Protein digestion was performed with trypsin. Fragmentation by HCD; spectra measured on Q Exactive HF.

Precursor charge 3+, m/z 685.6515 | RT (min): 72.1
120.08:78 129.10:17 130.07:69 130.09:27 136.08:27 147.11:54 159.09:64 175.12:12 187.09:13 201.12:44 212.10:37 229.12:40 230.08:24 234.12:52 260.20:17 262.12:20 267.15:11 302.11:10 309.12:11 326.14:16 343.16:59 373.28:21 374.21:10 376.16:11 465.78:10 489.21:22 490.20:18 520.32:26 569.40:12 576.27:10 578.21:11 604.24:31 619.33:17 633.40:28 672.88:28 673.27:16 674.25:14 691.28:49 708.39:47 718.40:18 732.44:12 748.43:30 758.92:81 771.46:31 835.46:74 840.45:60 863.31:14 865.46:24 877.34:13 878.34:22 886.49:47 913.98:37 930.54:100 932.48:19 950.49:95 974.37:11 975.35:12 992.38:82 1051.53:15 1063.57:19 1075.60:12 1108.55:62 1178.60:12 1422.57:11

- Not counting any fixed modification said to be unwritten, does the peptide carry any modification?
  Yes - oxidation on M14.

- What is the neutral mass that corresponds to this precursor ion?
  The expression (m/z − 1.00728) × 3 evaluates to 2053.933 Da.

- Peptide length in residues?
  A total of 17 residues.

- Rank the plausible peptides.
  NPNYDSWDLDSDIM(+15.99)LIK [fairly confident]

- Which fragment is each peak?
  {"y1-H2O": 129.10, "y1-NH3": 130.09, "Imm-Y": 136.08, "y1": 147.11, "Imm-W": 159.09, "int DL-CO": 201.12, "b2": 212.10, "int DL": 229.12, "y2": 260.20, "int WD": 302.11, "b3-NH3": 309.12, "b3": 326.14, "y3": 373.28, "int IM(+15.99)L": 374.21, "int DIM(+15.99)": 376.16, "b4": 489.21, "int PNYD": 490.20, "y4": 520.32, "y5-CH4SO": 569.40, "b5": 604.24, "y5": 633.40, "b6-H2O": 673.27, "b6": 691.28, "y6": 748.43, "y7-CH4SO": 771.46, "y7": 835.46, "b7": 877.34, "y8-CH4SO": 886.49, "y8-H2O": 932.48, "y8": 950.49, "b8-H2O": 974.37, "b8-NH3": 975.35, "b8": 992.38, "y9": 1063.57, "y10": 1178.60}

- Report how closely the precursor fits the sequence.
  The error is +1.2 ppm, given a calculated m/z of 685.6507.

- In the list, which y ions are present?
  y1, y2, y3, y4, y5, y6, y7, y8, y9 and y10.